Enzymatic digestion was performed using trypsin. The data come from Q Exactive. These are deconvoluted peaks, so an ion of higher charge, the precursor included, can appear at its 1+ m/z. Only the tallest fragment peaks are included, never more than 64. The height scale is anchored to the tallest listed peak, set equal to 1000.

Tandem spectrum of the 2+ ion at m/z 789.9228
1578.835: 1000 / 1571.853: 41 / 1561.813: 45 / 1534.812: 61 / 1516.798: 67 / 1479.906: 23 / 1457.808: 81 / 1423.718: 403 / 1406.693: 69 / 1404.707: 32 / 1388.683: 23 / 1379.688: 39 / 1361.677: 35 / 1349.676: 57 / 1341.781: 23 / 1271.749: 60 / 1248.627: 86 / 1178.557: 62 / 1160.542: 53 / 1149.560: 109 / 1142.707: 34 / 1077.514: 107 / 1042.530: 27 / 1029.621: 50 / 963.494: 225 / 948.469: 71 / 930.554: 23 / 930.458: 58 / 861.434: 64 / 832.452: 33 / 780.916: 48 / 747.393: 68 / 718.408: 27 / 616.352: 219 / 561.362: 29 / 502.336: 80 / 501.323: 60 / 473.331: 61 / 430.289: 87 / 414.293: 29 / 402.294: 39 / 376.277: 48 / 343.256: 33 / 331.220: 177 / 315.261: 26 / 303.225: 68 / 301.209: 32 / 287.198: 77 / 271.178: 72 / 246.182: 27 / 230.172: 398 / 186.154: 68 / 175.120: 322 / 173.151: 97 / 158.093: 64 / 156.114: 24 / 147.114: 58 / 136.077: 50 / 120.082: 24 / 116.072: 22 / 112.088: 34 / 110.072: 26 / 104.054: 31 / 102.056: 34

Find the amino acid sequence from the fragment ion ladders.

Converting the precursor at m/z 789.9228 (2+) to neutral mass gives 1577.831 Da.

y-ion series, C-terminus onward, starting at 19.018 (water plus a proton):
y1 175.120: +156.102 = R
y? 502.336: +327.216 = a gap of unknown composition
y? 718.408: +216.072 = a gap, perhaps D + T, or E + S
y? 832.452: +114.044 = N
y? 963.494: +131.042 = M
y? 1149.560: +186.066 = a gap, perhaps W, or A + D, or E + G
y? 1248.627: +99.067 = V
Remaining mass between the last y ion and MH+: 330.21 = T with the terminal +229.16

Series: b; read from: N-terminus; start: a proton (1.007):
b1 331.220: +330.213 = T with the terminal +229.16
b2 430.289: +99.069 = V
b3 501.323: +71.034 = A
b4 616.352: +115.029 = D
b5 747.393: +131.041 = M
b6 861.434: +114.041 = N
b7 948.469: +87.035 = S
b8 1077.514: +129.045 = E
b9 1178.557: +101.043 = T
b11 1404.707: +226.150 = perhaps L/I + L/I
The last b ion falls 156.12 short of MH+ minus water, which corresponds to R

These steps get as far as [TMT6plex]-TVADMNSET{226.150}R, leaving the gaps open.

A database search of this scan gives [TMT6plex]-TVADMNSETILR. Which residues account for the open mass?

- IL: calculated 226.168, observed 226.150
The whole peptide comes to 1577.829 Da, against 1577.831 measured.

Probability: 99%
Peaks accounted for: {"102.056": "Imm-E", "104.054": "Imm-M", "112.088": "Imm-R-NH3", "158.093": "y1-NH3+", "175.120": "y1+", "230.172": "cleaved tag", "271.178": "y2-NH3+", "303.225": "a1+", "331.220": "b1+", "402.294": "a2+", "430.289": "b2+", "473.331": "a3+", "501.323": "b3+", "502.336": "y4+", "616.352": "b4+", "718.408": "y6+", "747.393": "b5+", "780.916": "prec-H2O++", "832.452": "y7+", "861.434": "b6+", "930.458": "b7-H2O+", "948.469": "b7+", "963.494": "y8+", "1077.514": "b8+", "1149.560": "y10+", "1160.542": "b9-H2O+", "1178.557": "b9+", "1248.627": "y11+", "1404.707": "b11+", "1578.835": "prec+"}